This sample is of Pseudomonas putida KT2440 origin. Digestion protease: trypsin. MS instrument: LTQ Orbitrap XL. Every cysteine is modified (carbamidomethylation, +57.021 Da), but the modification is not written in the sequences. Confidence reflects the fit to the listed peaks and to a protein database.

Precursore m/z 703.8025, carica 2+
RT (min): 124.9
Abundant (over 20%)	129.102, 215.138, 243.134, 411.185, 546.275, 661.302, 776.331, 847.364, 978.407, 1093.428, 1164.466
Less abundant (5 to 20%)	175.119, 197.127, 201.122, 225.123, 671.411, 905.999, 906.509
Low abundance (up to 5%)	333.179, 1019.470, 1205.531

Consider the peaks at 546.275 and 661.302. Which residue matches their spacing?
The observed gap, 115.027, agrees with the residue mass of aspartate (D), 115.027.

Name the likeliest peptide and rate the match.
ELADMADDGWQR
Reliability: 99%

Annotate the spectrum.
215.138: a2, 847.364: y7, 776.331: y6, 411.185: b4-H2O, 1164.466: y10, 1093.428: y9, 243.134: b2, 546.275: y4, 978.407: y8, 661.302: y5, 175.119: y1, 225.123: b2-H2O